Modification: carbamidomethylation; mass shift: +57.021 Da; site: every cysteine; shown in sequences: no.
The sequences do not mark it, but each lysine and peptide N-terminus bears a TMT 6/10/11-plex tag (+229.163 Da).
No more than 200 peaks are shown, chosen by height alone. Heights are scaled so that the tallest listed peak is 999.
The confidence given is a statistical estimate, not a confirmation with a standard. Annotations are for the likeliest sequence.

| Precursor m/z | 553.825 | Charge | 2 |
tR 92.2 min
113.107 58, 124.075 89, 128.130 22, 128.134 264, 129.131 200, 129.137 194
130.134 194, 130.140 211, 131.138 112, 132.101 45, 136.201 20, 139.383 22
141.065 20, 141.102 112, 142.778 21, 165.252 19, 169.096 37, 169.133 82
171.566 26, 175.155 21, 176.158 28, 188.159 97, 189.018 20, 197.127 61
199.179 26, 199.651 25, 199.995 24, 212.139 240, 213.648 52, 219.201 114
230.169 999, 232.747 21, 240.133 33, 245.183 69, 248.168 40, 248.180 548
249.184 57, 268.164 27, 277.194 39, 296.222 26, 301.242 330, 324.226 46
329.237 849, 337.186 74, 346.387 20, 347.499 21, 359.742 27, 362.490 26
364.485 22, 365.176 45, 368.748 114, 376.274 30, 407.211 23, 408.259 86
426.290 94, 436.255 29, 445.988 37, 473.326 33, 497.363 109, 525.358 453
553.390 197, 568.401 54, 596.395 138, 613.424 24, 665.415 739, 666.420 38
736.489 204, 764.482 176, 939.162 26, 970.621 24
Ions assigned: y1 +I at 132.101 | y2 +L at 245.183 | b1 +V at 329.237 | b2 +P at 426.290 | b3 +V at 525.358 | b4 +A at 596.395 | b5-H3PO4 at 665.415 | b6-H3PO4 at 764.482 | a1 at 301.242 | a3 at 497.363 | a4 at 568.401 | int. PV-CO at 169.133 | int. PV at 197.127 | int. PVA at 268.164 | intact tag at 230.169 | reporter at 128.130 | reporter at 128.134 | reporter at 129.131 | reporter at 129.137 | reporter at 130.134 | reporter at 130.140 | reporter at 131.138 | b5-H3PO4 M+1 at 666.420
First choice: VPVAS(+79.97)VLI (confidence 50%); VPVAS(+79.97)VLL (confidence 50%)
Leucine and isoleucine cannot be told apart here.

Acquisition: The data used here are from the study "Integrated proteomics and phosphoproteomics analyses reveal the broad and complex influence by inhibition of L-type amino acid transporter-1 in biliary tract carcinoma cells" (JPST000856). The sample was taken from Homo sapiens. Sample details: strain: KKU-100; material: biliary tract cancer cells; extract: IMAC phosphopeptide enrichment. Digestion of the proteins employed trypsin. Mass spectrometer used: Q Exactive.